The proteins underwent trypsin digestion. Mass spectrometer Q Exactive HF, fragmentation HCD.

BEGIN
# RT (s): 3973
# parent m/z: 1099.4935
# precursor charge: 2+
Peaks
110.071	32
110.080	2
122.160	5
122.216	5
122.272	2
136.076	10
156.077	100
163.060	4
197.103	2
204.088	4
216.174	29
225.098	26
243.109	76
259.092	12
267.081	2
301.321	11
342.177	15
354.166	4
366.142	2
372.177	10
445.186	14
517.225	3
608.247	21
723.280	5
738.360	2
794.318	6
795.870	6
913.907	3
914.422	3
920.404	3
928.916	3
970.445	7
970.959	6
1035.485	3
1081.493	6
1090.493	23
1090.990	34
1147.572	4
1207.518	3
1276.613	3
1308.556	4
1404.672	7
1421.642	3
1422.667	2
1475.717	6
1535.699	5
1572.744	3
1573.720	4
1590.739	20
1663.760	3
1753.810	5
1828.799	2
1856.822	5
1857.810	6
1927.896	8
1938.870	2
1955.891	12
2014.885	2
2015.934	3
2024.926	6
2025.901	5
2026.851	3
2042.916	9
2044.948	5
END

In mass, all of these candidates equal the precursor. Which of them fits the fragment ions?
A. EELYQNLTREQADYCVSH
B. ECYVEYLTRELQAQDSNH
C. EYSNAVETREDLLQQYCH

Answer: A
Matched b and y ions by option: 28 for A, 2 for B and 3 for C.

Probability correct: 0.99
Fragment ions: 156.08 -> y1 | 243.11 -> y2 | 1090.99 -> parent-NH3++ | 110.07 -> immonium H | 225.10 -> y2-H2O | 1090.49 -> parent-H2O++ | 608.25 -> y5 | 1590.74 -> b13 | 342.18 -> y3 | 445.19 -> y4 | 259.09 -> b2 | 1955.89 -> b16 | 372.18 -> b3 | 136.08 -> immonium Y | 2042.92 -> b17 | 1927.90 -> a16 | 970.45 -> y16++ | 1404.67 -> b11 | 1857.81 -> b15 isotope | 794.32 -> y7 | 2024.93 -> b17-H2O | 1475.72 -> b12 | 795.87 -> b13++ | 2025.90 -> b17-NH3 | 723.28 -> y6 | 1753.81 -> b14 | 1856.82 -> b15 | 1535.70 -> y13 | 1308.56 -> y11 | 1573.72 -> b13-NH3 | 354.17 -> b3-H2O | 1147.57 -> b9 | 928.92 -> b15++ | 517.23 -> b4-H2O | 913.91 -> y15++ | 1276.61 -> b10 | 920.40 -> b15-NH3++ | 1572.74 -> b13-H2O | 1421.64 -> y12 | 1663.76 -> y14 | 1207.52 -> y10 | 1938.87 -> b16-NH3 | 738.36 -> b12++ | 267.08 -> internal-YC